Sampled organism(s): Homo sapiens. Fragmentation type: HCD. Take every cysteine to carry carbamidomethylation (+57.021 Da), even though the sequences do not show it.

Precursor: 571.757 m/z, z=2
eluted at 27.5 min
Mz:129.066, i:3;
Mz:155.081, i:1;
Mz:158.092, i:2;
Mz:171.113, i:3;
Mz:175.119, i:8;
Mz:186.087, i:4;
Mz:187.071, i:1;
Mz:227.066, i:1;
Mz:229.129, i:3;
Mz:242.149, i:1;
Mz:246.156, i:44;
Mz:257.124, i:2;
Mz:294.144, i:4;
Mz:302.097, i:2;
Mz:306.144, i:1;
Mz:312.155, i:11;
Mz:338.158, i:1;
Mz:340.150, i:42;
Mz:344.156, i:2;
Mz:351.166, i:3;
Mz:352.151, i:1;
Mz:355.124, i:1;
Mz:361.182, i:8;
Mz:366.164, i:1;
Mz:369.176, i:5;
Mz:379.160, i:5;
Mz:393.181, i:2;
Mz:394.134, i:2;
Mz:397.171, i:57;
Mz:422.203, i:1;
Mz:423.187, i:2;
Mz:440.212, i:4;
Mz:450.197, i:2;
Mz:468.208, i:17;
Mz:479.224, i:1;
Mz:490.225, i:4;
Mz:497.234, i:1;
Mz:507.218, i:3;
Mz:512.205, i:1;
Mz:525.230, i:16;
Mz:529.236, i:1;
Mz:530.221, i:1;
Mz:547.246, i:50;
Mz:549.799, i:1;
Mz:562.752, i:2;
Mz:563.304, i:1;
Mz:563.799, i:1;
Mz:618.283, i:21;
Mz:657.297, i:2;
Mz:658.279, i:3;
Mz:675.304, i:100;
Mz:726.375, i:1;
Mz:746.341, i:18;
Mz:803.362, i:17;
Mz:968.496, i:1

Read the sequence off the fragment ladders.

The precursor is at m/z 571.757, its charge is 2+, and its neutral mass is 1141.499 Da.

y ladder (C-terminus first), start = water + proton (19.018):
y1 175.119: +156.101 = R
y2 246.156: +71.037 = A
y3 361.182: +115.026 = D
y4 490.225: +129.043 = E
y5 547.246: +57.021 = G
y6 618.283: +71.037 = A
y7 675.304: +57.021 = G
y8 746.341: +71.037 = A
y9 803.362: +57.021 = G
Step from the last y ion to MH+: 339.14 = an unassigned stretch

Stepping through the b ions from the N-terminus, beginning from a proton (1.007):
b(n) 227.066: +226.059 = an unassigned stretch
b(n) 340.150: +113.084 = L/I
b(n) 397.171: +57.021 = G
b(n) 468.208: +71.037 = A
b(n) 525.230: +57.022 = G

These steps get as far as (226.059 Da)LGAGAGEDAR, leaving the gaps open. L is written for L/I.

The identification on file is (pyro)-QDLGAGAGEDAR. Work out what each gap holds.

(pyro)-QD accounts for the 226.059 gap (calc. 226.059).
The whole peptide comes to 1141.500 Da, against 1141.499 measured.

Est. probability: 99%
Fragment matches:
175.12 y(1) +R
246.16 y(2) +A
361.18 y(3) +D
490.23 y(4) +E
547.25 y(5) +G
618.28 y(6) +A
675.30 y(7) +G
338.16 y(7)^2
746.34 y(8) +A
803.36 y(9) +G
227.07 b(2) +(pyro)-QD
340.15 b(3) +L
397.17 b(4) +G
468.21 b(5) +A
525.23 b(6) +G
158.09 y(1)-NH3
229.13 y(2)-NH3
344.16 y(3)-NH3
529.24 y(5)-H2O
530.22 y(5)-NH3
657.30 y(7)-H2O
658.28 y(7)-NH3
393.18 y(9)-H2O^2
379.16 b(4)-H2O
450.20 b(5)-H2O
507.22 b(6)-H2O
312.16 a(3)
369.18 a(4)
440.21 a(5)
497.23 a(6)
562.75 prec-H2O^2
129.07 int GA
171.11 int LG
186.09 int GAG
187.07 int GE
242.15 int LGA
257.12 int GAGA
302.10 int GED